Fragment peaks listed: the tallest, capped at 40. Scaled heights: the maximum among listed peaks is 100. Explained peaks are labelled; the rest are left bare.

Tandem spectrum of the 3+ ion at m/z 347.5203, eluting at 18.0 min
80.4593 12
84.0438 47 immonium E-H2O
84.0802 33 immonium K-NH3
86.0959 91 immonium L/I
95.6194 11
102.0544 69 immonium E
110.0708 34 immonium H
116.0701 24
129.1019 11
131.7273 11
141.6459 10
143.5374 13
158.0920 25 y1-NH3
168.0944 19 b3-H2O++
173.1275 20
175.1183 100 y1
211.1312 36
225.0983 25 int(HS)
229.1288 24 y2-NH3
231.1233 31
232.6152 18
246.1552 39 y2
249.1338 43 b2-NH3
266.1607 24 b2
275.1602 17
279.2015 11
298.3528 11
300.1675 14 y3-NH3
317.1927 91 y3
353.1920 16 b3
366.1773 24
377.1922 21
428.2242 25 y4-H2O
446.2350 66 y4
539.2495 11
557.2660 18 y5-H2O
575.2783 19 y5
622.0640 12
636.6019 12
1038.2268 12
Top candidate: KHSLEEAAR
Match probability: 0.99
Chemical formula: C43H73N15O15
Monoisotopic mass: 1039.5411 Da
Precursor mass error: -1.9 ppm
Protein: Cell division protein FtsZ (ftsZ, A0A1P8JI24)
Protein positions: 340-348
Residues the ladder does not order: K1-H2

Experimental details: This sample is of Prevotella intermedia ATCC 25611 = DSM 20706 origin. The sample: strain: ATCC 25611. Protease for the digest: trypsin. Tandem mass spectra were obtained on Orbitrap Fusion Lumos.